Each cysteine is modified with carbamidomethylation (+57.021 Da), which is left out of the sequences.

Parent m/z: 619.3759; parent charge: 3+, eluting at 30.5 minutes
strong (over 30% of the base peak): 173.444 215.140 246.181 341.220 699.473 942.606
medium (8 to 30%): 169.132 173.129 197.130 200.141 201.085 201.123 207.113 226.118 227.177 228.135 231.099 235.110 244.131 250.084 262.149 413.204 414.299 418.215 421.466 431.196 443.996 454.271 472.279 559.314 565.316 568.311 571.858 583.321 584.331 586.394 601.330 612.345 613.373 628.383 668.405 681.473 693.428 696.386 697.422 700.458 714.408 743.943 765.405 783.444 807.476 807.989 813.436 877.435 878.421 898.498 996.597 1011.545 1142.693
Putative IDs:
1) ELKTEISIDKINLLVK: 90%
Formula: C84H150N20O26 | Monoisotopic mass: 1855.1030 Da | Protein: MORN repeat protein (HMPREF0397_0213, D5RAH8)
What each peak is: a2 at 215.140, y2 at 246.181, int INL at 341.220, b4-18 at 454.271, b4 at 472.279, y10^2 at 571.858, y5 at 586.394, b5 at 601.330, precursor-18^3 at 613.373, b6-18 at 696.386, y6 at 699.473, b6 at 714.408, y8 at 942.606, b9-18 at 1011.545, y10 at 1142.693

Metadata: Species: Fusobacterium nucleatum subsp. nucleatum ATCC 23726. The protease used was trypsin. Run on Orbitrap Fusion, fragmented with HCD.